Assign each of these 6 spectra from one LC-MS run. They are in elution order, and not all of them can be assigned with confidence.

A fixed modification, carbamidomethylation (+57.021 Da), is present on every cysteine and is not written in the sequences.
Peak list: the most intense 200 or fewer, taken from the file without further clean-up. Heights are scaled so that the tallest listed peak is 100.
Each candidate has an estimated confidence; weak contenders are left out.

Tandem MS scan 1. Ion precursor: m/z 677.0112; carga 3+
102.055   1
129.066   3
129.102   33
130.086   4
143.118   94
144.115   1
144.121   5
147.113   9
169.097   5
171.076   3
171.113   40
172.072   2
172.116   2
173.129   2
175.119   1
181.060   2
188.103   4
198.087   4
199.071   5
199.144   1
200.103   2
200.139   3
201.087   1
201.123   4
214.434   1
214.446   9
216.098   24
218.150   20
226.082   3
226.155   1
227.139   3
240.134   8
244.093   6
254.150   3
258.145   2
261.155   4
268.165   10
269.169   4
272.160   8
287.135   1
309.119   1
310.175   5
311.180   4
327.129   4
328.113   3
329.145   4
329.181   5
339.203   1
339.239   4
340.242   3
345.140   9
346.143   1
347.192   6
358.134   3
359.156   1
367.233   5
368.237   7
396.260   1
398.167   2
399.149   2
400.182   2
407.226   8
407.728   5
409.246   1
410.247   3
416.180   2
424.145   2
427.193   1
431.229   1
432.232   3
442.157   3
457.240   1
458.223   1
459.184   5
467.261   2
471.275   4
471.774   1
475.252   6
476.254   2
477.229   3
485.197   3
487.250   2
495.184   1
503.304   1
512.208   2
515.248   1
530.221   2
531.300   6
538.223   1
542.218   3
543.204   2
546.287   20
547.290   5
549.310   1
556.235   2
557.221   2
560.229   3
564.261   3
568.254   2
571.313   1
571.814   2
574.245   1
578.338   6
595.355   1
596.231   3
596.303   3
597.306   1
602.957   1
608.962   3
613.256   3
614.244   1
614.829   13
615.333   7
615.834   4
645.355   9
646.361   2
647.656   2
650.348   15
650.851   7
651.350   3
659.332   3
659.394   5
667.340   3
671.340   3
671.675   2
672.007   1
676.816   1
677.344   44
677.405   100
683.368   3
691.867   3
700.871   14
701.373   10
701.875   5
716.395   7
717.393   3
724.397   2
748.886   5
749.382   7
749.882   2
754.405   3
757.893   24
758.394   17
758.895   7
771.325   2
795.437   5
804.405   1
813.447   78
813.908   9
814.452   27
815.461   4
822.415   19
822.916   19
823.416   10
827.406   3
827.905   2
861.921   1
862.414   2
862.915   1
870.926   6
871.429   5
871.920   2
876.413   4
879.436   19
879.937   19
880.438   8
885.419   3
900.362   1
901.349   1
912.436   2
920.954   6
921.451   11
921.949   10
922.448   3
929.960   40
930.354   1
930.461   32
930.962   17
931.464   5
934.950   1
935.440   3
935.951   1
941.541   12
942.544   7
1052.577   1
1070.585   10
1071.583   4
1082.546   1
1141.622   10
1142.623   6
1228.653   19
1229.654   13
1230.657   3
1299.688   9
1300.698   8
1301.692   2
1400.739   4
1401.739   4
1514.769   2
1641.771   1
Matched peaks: none
Plausible peptides: no reliable match
Measured neutral mass: 2028.012 Da

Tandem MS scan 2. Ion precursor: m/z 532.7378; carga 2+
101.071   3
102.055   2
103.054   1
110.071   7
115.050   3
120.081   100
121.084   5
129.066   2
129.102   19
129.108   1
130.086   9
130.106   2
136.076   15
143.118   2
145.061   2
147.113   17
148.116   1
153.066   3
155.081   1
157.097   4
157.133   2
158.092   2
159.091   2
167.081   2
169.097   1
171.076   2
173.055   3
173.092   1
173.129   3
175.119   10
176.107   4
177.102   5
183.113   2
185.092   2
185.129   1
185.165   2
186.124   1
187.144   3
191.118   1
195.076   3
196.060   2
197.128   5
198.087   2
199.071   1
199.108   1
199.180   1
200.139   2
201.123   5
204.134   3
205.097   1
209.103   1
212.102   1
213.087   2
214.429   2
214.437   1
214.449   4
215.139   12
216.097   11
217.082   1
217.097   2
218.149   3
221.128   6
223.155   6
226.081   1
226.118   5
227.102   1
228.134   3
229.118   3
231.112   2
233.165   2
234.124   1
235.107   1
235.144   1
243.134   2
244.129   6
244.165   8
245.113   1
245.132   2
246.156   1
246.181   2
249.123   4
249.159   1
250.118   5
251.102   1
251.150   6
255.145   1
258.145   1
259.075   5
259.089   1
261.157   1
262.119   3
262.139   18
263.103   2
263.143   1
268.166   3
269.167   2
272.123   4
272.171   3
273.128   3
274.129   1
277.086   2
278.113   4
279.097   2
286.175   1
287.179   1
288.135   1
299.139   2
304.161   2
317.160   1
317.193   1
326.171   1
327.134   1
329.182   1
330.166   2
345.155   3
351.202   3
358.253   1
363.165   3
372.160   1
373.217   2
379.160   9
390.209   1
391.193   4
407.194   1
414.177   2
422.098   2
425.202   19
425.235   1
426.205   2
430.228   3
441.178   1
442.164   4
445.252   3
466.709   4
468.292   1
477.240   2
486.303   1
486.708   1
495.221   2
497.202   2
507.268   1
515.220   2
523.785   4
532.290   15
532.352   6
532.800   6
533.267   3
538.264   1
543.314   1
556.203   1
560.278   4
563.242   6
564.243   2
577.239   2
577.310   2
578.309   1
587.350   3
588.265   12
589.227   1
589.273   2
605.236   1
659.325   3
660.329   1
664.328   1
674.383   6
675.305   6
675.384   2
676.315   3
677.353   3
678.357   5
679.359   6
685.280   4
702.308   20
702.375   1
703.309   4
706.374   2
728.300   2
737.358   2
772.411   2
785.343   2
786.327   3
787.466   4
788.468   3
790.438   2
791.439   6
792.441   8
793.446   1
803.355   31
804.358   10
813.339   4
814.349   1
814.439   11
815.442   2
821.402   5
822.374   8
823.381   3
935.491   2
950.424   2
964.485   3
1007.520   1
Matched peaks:
ion	m/z
y1+	147.113
y2+	262.139
y3+	425.202
y4+	588.265
y5+	702.308
y6+	803.355
y7+	950.424
b2+	115.050
b3+	262.119
b4+	363.165
y1-H2O+	129.102
y1-NH3+	130.086
y2-H2O+	244.129
y2-NH3+	245.113
y3-H2O+	407.194
y5-NH3+	685.280
y6-H2O+	785.343
y6-NH3+	786.327
y7-H2O++	466.709
y8-H2O++	495.221
b4-H2O+	345.155
a3+	234.124
int(GF-CO)	177.102
int(TN-H2O)	198.087
int(GF)	205.097
int(TN)	216.097
int(FT-CO)	221.128
int(FT-H2O)	231.112
int(FT)	249.123
int(NY-CO)	250.118
int(YD-CO)	251.102
int(NY)	278.113
int(YD)	279.097
int(YY-CO)	299.139
int(YY)	327.134
int(TNY)	379.160
int(NYY)	441.178
int(NYYD)	556.203
Imm-F	120.081
Imm-Y	136.076
Imm-F M+1	121.084
y1-H2O+ M+1	130.106
y1+ M+1	148.116
y2-H2O+ M+1	245.132
y2+ M+1	263.143
y3+ M+1	426.205
y4+ M+1	589.273
y5+ M+1	703.309
y6+ M+1	804.358
Plausible peptides: {"GGFTNYYDK": 0.98}
Elemental formula: C49H65N11O16; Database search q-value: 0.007; Measured neutral mass: 1063.461 Da; Residues the ladder does not order: none

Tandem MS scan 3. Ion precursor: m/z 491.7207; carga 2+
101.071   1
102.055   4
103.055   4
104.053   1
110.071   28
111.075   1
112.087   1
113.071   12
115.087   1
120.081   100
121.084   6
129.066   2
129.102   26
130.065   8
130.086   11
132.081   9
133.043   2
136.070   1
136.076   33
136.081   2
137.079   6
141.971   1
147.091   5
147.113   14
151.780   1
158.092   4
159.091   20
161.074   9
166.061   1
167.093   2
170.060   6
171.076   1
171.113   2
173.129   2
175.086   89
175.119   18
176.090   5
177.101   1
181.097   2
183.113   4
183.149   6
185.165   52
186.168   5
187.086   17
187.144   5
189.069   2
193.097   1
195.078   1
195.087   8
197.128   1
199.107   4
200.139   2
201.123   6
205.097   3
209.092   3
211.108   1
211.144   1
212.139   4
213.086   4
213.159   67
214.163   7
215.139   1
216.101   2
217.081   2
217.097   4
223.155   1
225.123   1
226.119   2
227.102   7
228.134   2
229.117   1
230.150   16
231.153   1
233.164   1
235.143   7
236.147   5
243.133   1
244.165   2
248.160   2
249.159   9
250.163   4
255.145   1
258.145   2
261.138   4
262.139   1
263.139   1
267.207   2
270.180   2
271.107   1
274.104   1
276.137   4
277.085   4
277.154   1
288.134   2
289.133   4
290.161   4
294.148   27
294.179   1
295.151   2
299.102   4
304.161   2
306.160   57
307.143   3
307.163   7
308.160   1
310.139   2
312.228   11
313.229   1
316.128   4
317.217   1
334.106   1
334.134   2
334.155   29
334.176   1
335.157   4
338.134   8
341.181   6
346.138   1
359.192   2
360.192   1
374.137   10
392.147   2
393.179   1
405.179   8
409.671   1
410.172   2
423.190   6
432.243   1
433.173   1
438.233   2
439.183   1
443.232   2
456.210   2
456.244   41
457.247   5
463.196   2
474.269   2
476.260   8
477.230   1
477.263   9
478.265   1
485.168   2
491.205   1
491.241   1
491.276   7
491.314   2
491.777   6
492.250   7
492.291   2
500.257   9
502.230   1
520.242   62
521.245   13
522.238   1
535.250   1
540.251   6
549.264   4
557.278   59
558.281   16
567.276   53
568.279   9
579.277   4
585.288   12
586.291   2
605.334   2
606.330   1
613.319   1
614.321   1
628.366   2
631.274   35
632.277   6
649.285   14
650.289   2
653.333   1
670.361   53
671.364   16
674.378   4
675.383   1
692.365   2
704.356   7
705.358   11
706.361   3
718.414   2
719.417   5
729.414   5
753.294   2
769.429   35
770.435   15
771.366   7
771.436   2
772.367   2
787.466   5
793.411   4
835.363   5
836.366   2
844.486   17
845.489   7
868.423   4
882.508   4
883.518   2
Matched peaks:
ion	m/z
y1+	147.113
y2+	294.148
y3+	423.190
y4+	520.242
y5+	649.285
y6+	835.363
b2+	334.155
b3+	463.196
y1-H2O+	129.102
y1-NH3+	130.086
y2-CH4SO+	230.150
y2-H2O+	276.137
y3-CH4SO+	359.192
y3-H2O+	405.179
y4-CH4SO+	456.244
y4-H2O+	502.230
y5-CH4SO+	585.288
y5-H2O+	631.274
y6-CH4SO+	771.366
y6-NH3++	409.671
a2+	306.160
int(PEM(ox))	374.137
Imm-E	102.055
Imm-M	104.053
Imm-F	120.081
Imm-W	159.091
Imm-F M+1	121.084
y2-CH4SO+ M+1	231.153
y2+ M+1	295.151
a2+ M+1	307.163
b2+ M+1	335.157
y4-CH4SO+ M+1	457.247
y4+ M+1	521.245
y5-CH4SO+ M+1	586.291
y5-H2O+ M+1	632.277
y5+ M+1	650.289
y6-CH4SO+ M+1	772.367
y6+ M+1	836.366
Plausible peptides: {"FWEPEM(ox)K": 0.95}
Elemental formula: C46H63N9O13S; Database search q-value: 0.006; Measured neutral mass: 981.427 Da; Residues the ladder does not order: none

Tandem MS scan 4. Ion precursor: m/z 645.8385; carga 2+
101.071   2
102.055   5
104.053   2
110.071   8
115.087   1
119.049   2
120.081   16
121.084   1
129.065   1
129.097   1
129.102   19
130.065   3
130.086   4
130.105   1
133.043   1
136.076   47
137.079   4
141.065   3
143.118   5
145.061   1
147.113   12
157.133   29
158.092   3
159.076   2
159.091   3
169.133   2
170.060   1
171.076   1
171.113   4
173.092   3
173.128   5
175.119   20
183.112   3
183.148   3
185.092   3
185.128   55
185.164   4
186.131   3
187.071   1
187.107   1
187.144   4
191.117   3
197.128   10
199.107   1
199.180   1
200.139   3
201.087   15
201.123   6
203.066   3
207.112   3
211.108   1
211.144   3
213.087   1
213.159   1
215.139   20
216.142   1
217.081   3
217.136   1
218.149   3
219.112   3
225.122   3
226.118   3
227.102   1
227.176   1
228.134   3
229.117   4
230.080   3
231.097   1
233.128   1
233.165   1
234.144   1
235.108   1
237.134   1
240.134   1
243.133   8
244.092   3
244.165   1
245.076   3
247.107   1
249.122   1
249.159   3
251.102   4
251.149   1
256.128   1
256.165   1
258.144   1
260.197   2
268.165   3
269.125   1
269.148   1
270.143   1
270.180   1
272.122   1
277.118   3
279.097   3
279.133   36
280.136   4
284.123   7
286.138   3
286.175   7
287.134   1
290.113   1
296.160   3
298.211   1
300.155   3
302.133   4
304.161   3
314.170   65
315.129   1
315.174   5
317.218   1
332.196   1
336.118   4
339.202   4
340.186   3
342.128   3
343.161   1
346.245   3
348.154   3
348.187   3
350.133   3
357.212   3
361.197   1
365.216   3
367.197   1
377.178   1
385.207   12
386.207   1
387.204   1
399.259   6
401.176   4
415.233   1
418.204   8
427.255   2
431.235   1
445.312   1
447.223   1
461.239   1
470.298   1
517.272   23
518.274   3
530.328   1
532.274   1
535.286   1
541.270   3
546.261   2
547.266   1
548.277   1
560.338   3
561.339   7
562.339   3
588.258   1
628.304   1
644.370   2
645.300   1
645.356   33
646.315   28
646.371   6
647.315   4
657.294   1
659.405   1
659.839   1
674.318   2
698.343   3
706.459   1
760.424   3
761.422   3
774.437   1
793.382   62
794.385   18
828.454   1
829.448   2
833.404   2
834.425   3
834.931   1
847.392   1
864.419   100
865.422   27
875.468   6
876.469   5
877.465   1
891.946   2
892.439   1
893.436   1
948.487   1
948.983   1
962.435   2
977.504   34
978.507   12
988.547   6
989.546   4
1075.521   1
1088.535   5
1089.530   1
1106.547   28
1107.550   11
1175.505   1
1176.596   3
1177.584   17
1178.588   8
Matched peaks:
ion	m/z
y1+	175.119
y2+	304.161
y3+	418.204
y4+	517.272
y6+	793.382
y7+	864.419
y8+	977.504
y9+	1106.547
y10+	1177.584
b2+	185.128
b3+	314.170
b4+	427.255
y1-NH3+	158.092
y2-NH3+	287.134
y3-NH3+	401.176
y5-H2O+	628.304
y7-NH3+	847.392
y9-H2O+	1088.535
b3-H2O+	296.160
a2+	157.133
a3+	286.175
a4+	399.259
int(AE-CO)	173.092
int(AF-CO)	191.117
int(AE)	201.087
int(EV-CO)	201.123
int(EV-H2O)	211.108
int(EI-CO)	215.139
int(AF)	219.112
int(EI-H2O)	225.122
int(EV)	229.117
int(EI)	243.133
int(NE)	244.092
int(FE-CO)	249.122
int(FE)	277.118
int(IAF)	332.196
int(EVN)	343.161
int(AFE)	348.154
int(AEIA)	385.207
int(AFEV)	447.223
int(EIAF)	461.239
Imm-E	102.055
Imm-F	120.081
Imm-F M+1	121.084
b2+ M+1	186.131
int(EI-CO) M+1	216.142
b3+ M+1	315.174
int(AEIA) M+1	386.207
y4+ M+1	518.274
y6+ M+1	794.385
y7+ M+1	865.422
y8+ M+1	978.507
y9-H2O+ M+1	1089.530
y9+ M+1	1107.550
y10+ M+1	1178.588
Plausible peptides: {"IAEIAFEVNER": 0.99}
Elemental formula: C57H91N15O19; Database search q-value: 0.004; Measured neutral mass: 1289.662 Da; Residues the ladder does not order: F6-E7

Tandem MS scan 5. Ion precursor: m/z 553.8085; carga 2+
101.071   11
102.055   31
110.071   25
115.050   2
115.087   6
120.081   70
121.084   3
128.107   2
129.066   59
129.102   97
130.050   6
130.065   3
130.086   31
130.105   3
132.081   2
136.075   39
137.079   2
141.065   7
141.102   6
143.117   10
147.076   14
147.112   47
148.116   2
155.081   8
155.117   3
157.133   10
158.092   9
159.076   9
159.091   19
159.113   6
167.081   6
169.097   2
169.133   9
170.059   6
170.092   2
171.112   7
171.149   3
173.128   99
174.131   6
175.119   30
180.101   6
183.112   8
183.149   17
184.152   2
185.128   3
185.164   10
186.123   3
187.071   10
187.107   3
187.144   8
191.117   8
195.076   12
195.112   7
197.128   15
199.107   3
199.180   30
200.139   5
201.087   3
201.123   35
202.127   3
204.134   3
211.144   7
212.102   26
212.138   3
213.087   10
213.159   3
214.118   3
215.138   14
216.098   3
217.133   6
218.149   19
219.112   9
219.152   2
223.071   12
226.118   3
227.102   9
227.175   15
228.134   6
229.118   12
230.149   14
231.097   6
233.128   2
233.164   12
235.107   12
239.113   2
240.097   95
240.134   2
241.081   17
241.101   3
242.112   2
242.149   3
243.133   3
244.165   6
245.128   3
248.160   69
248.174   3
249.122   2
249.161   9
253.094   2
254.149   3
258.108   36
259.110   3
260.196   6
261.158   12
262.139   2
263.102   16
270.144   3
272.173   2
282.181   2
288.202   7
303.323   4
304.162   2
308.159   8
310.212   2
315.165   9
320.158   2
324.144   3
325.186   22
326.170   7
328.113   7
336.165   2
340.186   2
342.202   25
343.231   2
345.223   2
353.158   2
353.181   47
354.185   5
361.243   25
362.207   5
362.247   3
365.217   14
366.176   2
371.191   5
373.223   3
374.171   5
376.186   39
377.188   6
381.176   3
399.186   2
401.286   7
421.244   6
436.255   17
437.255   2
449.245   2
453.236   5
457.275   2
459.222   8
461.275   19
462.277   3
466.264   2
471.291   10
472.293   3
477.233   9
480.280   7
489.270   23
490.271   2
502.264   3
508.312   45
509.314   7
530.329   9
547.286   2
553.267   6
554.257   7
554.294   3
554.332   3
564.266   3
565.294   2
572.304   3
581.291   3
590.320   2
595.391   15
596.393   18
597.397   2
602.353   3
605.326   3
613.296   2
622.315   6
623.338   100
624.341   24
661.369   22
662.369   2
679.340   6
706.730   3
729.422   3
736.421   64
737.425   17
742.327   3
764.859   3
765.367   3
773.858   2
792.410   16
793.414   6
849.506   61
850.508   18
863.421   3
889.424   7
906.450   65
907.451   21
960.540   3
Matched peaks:
ion	m/z
y1+	147.112
y2+	248.160
y3+	361.243
y4+	508.312
y5+	623.338
y6+	736.421
y7+	849.506
b2+	258.108
b3+	371.191
y1-H2O+	129.102
y1-NH3+	130.086
y2-H2O+	230.149
y3-H2O+	343.231
y5-H2O+	605.326
y8-NH3+	960.540
y8-H2O++	480.280
b2-H2O+	240.097
b2-NH3+	241.081
b3-H2O+	353.181
b4-H2O+	466.264
b5-H2O+	581.291
a1+	102.055
int(LID)	342.202
int(FIT)	362.207
int(IDF)	376.186
int(DFIT)	477.233
int(LIDF)	489.270
Imm-Q	101.071
Imm-F	120.081
Imm-F M+1	121.084
y1+ M+1	148.116
b2-H2O+ M+1	241.101
y2+ M+1	249.161
b2+ M+1	259.110
b3-H2O+ M+1	354.185
y3+ M+1	362.247
int(IDF) M+1	377.188
int(LIDF) M+1	490.271
y4+ M+1	509.314
y5+ M+1	624.341
y6+ M+1	737.425
y7+ M+1	850.508
Plausible peptides: {"EQLIDFITK": 0.99}
Elemental formula: C51H83N11O16; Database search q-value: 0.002; Measured neutral mass: 1105.602 Da; Residues the ladder does not order: E1-Q2
Probably co-isolated: TVNMMELIR/2 at m/z 553.79, with y1+ 175.119, b2+ 201.123, y2+ 288.202, b3+ 315.165, y3+ 401.286, y4+ 530.329, y5+ 661.369, y6+ 792.410, y7+ 906.450

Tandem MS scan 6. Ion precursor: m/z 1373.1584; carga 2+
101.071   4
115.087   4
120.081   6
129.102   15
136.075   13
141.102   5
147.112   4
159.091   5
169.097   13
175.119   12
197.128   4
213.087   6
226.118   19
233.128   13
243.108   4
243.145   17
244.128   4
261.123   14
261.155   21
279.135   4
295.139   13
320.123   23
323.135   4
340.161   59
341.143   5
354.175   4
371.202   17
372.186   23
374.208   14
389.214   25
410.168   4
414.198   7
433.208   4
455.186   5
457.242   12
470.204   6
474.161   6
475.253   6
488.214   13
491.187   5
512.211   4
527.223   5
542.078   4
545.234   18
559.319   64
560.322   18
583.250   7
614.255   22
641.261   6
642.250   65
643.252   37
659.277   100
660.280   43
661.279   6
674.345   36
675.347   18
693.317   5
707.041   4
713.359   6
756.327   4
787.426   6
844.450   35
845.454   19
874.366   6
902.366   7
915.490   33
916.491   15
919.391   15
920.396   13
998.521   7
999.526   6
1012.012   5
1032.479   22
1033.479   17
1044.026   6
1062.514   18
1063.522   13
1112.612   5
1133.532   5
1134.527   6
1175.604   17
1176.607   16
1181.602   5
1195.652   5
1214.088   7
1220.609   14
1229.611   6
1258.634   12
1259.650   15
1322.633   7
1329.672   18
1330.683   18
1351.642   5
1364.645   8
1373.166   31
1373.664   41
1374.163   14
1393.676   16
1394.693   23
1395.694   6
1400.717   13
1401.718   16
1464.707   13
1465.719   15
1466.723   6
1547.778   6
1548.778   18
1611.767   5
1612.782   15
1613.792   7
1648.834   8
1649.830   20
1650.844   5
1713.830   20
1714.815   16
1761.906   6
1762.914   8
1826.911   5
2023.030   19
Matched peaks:
ion	m/z
y1+	147.112
y2+	261.155
y13+	1394.693
y14+	1465.719
y15+	1612.782
y16+	1713.830
y17+	1826.911
y19++	1044.026
b3+	320.123
b5+	488.214
b6+	545.234
b7+	659.277
b8+	756.327
b9+	919.391
b10+	1032.479
b11+	1133.532
b13+	1351.642
y1-H2O+	129.102
y2-H2O+	243.145
y2-NH3+	244.128
y3-H2O+	372.186
b5-H2O+	470.204
b6-H2O+	527.223
b7-H2O+	641.261
b7-NH3+	642.250
b9-NH3+	902.366
precursor-NH3++	1364.645
precursor++	1373.166
int(PAG)	226.118
int(AGN)	243.108
int(PAGN)	340.161
int(GDPA)	341.143
int(PYL)	374.208
int(GIEN)	414.198
int(PYLT)	475.253
Imm-F	120.081
Imm-Y	136.075
b7-NH3+ M+1	643.252
b7+ M+1	660.280
b7+ M+2	661.279
b9+ M+1	920.396
b10+ M+1	1033.479
b11+ M+1	1134.527
precursor++ M+1	1373.664
precursor++ M+2	1374.163
y13+ M+1	1395.694
y14+ M+1	1466.723
y15+ M+1	1613.792
Plausible peptides: {"FGDPAGNPYLTFAAFLM(ox)AGLDGIENK": 0.90}
Elemental formula: C126H185N29O38S; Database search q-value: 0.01; Measured neutral mass: 2744.302 Da; Residues the ladder does not order: F1-D3, P4-A5, A14-E24

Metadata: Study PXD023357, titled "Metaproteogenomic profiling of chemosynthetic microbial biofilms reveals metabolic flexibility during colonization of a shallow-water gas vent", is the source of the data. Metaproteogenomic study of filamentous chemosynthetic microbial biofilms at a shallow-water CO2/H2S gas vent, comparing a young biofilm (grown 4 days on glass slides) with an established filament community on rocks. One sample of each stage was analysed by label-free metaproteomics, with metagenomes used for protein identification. Sample conditions: organism: microbial mat metagenome (Epsilon- and Gammaproteobacteria); material: filamentous microbial biofilm; setting: shallow-water marine gas vent, about 3 m depth; extract: total protein, Laemmli buffer and urea, in-gel trypsin digest; method: label-free nanoLC-MS/MS, C18, Q Exactive HF, data-dependent acquisition. The protease here was trypsin.